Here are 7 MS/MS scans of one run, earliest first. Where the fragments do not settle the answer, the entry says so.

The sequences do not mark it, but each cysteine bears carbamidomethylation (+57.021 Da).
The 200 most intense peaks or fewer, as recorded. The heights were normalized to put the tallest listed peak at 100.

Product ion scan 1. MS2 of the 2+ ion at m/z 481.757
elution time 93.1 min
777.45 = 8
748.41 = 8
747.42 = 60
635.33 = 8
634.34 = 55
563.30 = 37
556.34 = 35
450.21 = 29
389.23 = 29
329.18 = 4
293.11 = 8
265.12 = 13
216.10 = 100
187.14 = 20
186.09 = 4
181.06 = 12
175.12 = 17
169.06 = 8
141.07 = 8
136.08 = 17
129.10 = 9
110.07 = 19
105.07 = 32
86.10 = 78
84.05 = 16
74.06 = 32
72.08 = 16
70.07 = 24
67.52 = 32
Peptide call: SQLALGSMR, probability 99%
Formula: C39H71N13O13S; Explained intensity: 55%; Organism: Pseudomonas putida
Labelled peaks: 84.05 is imm Q-NH3, 86.10 is imm L/I, 175.12 is y1, 216.10 is b2, 329.18 is b3, 450.21 is y4, 563.30 is y5, 634.34 is y6, 747.42 is y7, 748.41 is y7 isotope

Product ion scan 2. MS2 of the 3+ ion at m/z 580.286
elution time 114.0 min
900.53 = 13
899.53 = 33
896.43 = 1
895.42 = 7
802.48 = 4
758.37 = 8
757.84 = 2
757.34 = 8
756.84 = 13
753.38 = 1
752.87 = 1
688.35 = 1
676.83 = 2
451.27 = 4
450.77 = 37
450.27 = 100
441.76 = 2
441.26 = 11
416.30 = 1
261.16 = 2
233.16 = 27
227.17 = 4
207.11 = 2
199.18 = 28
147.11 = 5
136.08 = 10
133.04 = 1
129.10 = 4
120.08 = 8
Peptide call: IICTENIHYGEYVK, probability 90%
Formula: C78H119N19O24S; Explained intensity: 27%; Organism: Pseudomonas putida
Labelled peaks: 129.10 is y1-H2O, 133.04 is imm C(cam), 136.08 is imm Y, 147.11 is y1, 199.18 is a2, 227.17 is b2, 676.83 is y11²⁺, 756.84 is y12²⁺, 757.34 is y12²⁺ isotope, 757.84 is y12²⁺ 2nd isotope, 758.37 is y6, 895.42 is y7, 896.43 is y7 isotope

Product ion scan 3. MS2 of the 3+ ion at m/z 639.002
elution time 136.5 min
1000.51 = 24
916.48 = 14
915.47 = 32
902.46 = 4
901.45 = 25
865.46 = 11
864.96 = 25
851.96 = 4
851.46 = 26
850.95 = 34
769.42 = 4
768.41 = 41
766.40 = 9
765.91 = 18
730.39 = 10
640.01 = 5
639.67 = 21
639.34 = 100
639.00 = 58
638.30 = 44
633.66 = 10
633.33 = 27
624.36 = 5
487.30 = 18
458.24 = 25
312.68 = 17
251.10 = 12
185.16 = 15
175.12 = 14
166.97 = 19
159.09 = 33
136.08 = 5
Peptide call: WSGSRVDLVFGSHAQLR, probability 90%
Formula: C85H131N27O24; Explained intensity: 72%; Organism: Pseudomonas putida
Labelled peaks: 159.09 is imm W, 175.12 is y1, 312.68 is y5²⁺, 458.24 is y8²⁺, 487.30 is y4, 624.36 is y5, 633.33 is parent-NH3³⁺, 633.66 is parent-NH3³⁺ isotope, 639.00 is parent³⁺, 639.34 is parent³⁺ isotope, 639.67 is parent³⁺ 2nd isotope, 640.01 is parent³⁺ 3rd isotope, 768.41 is y7, 769.42 is y7 isotope, 864.96 is y16²⁺, 865.46 is y16²⁺ isotope, 901.45 is b8, 915.47 is y8, 916.48 is y8 isotope, 1000.51 is b9

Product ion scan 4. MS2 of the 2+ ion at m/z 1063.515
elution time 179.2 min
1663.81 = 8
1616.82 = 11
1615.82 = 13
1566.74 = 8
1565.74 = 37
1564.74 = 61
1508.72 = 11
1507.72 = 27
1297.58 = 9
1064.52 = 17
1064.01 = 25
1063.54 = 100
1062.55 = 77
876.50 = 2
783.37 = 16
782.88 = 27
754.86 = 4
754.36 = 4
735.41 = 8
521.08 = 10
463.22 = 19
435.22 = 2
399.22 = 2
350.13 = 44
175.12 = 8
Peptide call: AYDLVGPICETGDFLGKDR, probability 90%
Formula: C93H144N24O31S; Explained intensity: 52%; Organism: Pseudomonas putida
Labelled peaks: 175.12 is y1, 350.13 is b3, 435.22 is a4, 463.22 is b4, 735.41 is y6, 754.36 is y13²⁺, 782.88 is y14²⁺, 783.37 is y14²⁺ isotope, 1297.58 is y11, 1507.72 is y13, 1508.72 is y13 isotope, 1564.74 is y14, 1565.74 is y14 isotope, 1566.74 is y14 2nd isotope, 1663.81 is y15

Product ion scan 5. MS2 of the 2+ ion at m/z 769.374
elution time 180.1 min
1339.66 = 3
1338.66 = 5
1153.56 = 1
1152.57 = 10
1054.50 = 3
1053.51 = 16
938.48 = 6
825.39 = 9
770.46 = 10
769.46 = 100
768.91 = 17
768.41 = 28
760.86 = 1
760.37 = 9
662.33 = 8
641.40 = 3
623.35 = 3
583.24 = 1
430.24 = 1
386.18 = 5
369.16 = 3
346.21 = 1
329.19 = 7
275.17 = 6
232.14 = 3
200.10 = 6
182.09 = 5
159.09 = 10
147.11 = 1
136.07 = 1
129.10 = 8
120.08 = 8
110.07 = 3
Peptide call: QAWVDLYTMTPGR, probability 99%
Formula: C69H104N18O20S; Explained intensity: 38%; Organism: Pseudomonas putida
Labelled peaks: 136.07 is imm Y, 159.09 is imm W, 182.09 is b2-H2O, 200.10 is b2, 232.14 is y2, 329.19 is y3, 369.16 is b3-NH3, 386.18 is b3, 430.24 is y4, 583.24 is b5-NH3, 662.33 is y6, 760.37 is parent-H2O²⁺, 760.86 is parent-NH3²⁺, 825.39 is y7, 938.48 is y8, 1053.51 is y9, 1054.50 is y9 isotope, 1152.57 is y10, 1153.56 is y10 isotope, 1338.66 is y11, 1339.66 is y11 isotope

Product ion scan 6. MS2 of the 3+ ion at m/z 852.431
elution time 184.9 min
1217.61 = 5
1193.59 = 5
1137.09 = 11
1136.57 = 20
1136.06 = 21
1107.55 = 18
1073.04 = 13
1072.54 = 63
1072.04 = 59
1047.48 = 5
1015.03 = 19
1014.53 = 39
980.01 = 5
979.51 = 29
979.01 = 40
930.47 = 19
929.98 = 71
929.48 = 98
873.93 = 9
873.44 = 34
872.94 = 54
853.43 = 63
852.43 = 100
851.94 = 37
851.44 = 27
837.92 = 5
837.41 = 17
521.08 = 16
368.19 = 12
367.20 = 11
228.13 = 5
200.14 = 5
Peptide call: GLNGADAVLALDDIAVSNRDAHYGK, probability 75% / GLNGADAVLALDDVAVTNRDAHYGK, probability 15%
Labelled peaks (top candidate): 200.14 is internal LN-CO, 228.13 is internal LN, 367.20 is y3, 837.41 is y15²⁺, 837.92 is y15²⁺ isotope, 852.43 is parent³⁺, 872.94 is y16²⁺, 873.44 is y16²⁺ isotope, 873.93 is y16²⁺ 2nd isotope, 929.48 is y17²⁺, 929.98 is y17²⁺ isotope, 979.01 is y18²⁺, 979.51 is y18²⁺ isotope, 980.01 is y18²⁺ 2nd isotope, 1014.53 is y19²⁺, 1015.03 is y19²⁺ isotope, 1047.48 is y9, 1072.04 is y20²⁺, 1072.54 is y20²⁺ isotope, 1073.04 is y20²⁺ 2nd isotope, 1107.55 is y21²⁺, 1136.06 is y22²⁺, 1136.57 is y22²⁺ isotope, 1217.61 is y11

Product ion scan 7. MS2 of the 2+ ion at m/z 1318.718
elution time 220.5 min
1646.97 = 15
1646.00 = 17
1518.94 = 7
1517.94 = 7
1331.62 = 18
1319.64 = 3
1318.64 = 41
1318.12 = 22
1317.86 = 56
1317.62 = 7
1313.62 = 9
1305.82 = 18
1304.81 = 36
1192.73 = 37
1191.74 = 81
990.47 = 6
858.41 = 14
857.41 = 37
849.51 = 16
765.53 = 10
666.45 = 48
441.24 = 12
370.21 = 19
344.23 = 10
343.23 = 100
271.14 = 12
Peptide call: GAAAVAYEEQGANVLPLTDVPLIPVK via the M+1 peak, probability 80% / GAAAVAYEAQDANVLPLTDVPLIPVK via the M+1 peak, probability 5%
Labelled peaks (top candidate): 271.14 is b4, 343.23 is y3, 344.23 is y3 isotope, 370.21 is b5, 441.24 is b6, 666.45 is y6, 765.53 is y7, 990.47 is b10, 1191.74 is y11, 1192.73 is y11 isotope, 1304.81 is y12, 1305.82 is y12 isotope, 1313.62 is b14-H2O, 1331.62 is b14, 1517.94 is y14, 1518.94 is y14 isotope, 1646.00 is y16

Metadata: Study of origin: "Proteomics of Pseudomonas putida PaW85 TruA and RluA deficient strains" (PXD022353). Sample from Pseudomonas putida KT2440. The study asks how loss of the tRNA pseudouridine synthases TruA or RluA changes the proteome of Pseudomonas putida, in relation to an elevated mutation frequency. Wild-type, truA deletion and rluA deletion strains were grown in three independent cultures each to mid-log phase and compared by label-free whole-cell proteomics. The sample: strain: PaW85 (KT2440 isogenic); material: whole cells; genotype: wild type; medium: M9 glucose + casamino acids; time: mid-log phase. Proteolytic enzyme: trypsin. Data were collected on LTQ Orbitrap XL.